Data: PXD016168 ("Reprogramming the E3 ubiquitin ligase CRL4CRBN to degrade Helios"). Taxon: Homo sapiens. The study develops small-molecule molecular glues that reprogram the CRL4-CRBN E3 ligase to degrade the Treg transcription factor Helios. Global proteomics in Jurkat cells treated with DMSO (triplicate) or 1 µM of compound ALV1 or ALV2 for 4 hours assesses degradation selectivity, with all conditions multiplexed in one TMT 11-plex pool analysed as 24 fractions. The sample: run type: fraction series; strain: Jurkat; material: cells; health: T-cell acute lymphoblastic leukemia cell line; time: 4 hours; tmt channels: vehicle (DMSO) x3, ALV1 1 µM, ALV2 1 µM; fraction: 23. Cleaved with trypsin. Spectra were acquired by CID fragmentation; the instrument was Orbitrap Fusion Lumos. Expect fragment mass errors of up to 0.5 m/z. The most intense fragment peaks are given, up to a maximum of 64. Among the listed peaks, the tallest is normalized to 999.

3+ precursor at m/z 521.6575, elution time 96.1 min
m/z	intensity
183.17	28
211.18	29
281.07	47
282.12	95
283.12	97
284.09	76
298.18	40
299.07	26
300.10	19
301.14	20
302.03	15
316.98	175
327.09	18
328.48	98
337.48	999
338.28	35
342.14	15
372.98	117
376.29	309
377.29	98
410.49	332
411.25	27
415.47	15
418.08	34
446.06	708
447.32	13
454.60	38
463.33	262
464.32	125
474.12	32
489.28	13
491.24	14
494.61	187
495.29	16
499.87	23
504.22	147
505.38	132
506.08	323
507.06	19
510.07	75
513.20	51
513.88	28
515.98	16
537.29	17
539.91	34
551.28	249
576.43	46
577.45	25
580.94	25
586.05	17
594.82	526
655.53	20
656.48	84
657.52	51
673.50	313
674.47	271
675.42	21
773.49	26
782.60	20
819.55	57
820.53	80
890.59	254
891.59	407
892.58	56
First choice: (tmt)-EVVVYAPLSK(tmt) (confidence 99%)
Calculated mass: 1561.9485 Da | Error: +1.4 ppm | Explained intensity: 62% | Precursor neutral mass: 1561.951 Da
Identified fragments: y4^2 = 337.48, y5^2 = 372.98, y1 = 376.29, y1 isotope = 377.29, b5^2 = 410.49, b6^2 = 446.06, y2 = 463.33, b7^2 = 494.61, y7^2 = 504.22, b8^2 = 551.28, y3 = 576.43, b9^2 = 594.82, b4 = 656.48, y4 = 673.50, b5 = 819.55, b6 = 890.59